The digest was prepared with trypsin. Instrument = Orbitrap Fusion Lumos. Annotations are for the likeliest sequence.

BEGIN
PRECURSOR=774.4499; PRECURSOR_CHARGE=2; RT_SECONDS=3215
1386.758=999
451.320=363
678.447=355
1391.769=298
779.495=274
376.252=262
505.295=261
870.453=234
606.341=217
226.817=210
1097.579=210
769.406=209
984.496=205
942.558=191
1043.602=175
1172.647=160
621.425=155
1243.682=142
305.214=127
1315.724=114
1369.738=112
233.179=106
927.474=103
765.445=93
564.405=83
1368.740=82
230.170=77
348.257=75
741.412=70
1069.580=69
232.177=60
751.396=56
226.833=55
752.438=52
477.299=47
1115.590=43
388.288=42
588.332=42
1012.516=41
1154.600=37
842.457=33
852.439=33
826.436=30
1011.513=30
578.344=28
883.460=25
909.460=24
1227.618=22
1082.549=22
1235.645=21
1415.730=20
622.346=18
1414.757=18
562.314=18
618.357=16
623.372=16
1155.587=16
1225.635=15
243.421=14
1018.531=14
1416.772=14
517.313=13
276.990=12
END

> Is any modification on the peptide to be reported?
Yes. Reportable: a TMTpro tag on the N-terminus and a TMTpro tag on K9.

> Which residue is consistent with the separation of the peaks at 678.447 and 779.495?
Gap of 101.048 observed, consistent with residue mass 101.048 for threonine (T).

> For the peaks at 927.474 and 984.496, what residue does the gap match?
Difference 57.022, in line with glycine (G) (residue mass 57.021).

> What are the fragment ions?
{"y1": 451.320, "y2": 564.405, "y3": 621.425, "y4": 678.447, "y5": 779.495, "y6": 942.558, "y7": 1043.602, "y8": 1172.647, "b1": 376.252, "b2": 505.295, "b3": 606.341, "b4": 769.406, "b5": 870.453, "b6": 927.474, "b7": 984.496, "b8": 1097.579, "b3-H2O": 588.332, "b4-H2O": 751.396, "b5-H2O": 852.439, "b6-H2O": 909.460, "a1": 348.257, "a2": 477.299, "a3": 578.344, "a4": 741.412, "a5": 842.457, "a8": 1069.580, "p-H2O^2+": 765.445, "tag ion": 305.214}

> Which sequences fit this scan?
[+304.2071]-AETYTGGLK[+304.2071], 0.99